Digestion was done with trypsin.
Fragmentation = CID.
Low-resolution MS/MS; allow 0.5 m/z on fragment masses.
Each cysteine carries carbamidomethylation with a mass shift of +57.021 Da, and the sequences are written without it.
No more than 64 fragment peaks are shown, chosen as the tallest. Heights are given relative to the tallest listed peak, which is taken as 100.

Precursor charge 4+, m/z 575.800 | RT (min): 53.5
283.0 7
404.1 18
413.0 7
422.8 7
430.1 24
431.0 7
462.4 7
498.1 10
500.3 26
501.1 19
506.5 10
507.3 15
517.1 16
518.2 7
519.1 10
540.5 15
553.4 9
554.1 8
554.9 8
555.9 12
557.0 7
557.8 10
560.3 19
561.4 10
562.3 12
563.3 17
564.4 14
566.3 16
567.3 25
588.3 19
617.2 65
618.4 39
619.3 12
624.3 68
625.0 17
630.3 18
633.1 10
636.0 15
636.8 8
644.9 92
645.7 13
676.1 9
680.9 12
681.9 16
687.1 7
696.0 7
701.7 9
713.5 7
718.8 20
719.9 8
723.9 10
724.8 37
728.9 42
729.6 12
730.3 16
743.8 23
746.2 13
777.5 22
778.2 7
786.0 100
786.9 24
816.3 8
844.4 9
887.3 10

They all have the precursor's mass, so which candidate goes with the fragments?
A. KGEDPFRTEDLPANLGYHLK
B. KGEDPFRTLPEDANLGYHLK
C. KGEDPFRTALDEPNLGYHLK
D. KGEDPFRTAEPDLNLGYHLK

A - KGEDPFRTEDLPANLGYHLK. b and y ion matches: 19 for A, 16 for B, 15 for C and 15 for D.

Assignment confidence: 0.99
Assignments:
ion	m/z
b4-NH3+	413.0
y7++	422.8
b4+	430.1
b4+ iso1	431.0
y4+	560.3
y10++	563.3
b10++	588.3
y5+	617.2
y16+++	624.3
b11++	644.9
y6-NH3+	713.5
y19+++	724.8
b13++	728.9
y6+	730.3
b14++	786.0
y7+	844.4
y15++	887.3